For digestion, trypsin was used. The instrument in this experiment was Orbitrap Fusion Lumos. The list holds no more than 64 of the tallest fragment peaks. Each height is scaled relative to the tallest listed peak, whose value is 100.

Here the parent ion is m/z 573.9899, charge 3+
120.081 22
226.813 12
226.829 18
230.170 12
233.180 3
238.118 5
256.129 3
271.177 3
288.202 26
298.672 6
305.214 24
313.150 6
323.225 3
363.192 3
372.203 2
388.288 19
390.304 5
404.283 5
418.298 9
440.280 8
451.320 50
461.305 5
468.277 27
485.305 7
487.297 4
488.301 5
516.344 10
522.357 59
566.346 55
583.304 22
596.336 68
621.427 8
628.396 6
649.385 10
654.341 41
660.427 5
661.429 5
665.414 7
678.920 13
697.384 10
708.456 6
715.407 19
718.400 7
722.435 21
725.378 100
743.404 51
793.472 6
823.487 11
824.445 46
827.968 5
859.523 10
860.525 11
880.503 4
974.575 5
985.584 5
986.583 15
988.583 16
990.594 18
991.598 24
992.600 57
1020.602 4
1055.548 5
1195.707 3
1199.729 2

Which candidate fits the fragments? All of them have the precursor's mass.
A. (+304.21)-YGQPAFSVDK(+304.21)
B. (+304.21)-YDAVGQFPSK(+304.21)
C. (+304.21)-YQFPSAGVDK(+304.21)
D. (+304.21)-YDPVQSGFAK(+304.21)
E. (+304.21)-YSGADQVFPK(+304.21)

C = (+304.21)-YQFPSAGVDK(+304.21). b and y ions matched to peaks: 5 for A, 4 for B, 10 for C, 4 for D and 2 for E.

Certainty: secure
What each peak is: F immonium (120.081), PSA-H2O internal (238.118), PSA internal (256.129), cleaved tag (305.214), PSAG internal (313.150), a1 (440.280), y1 (451.320), b1 (468.277), y2 (566.346), b2 (596.336), y3 (665.414), a3 (715.407), y4 (722.435), b3 (743.404), y5 (793.472), y6 (880.503), b7 (1055.548)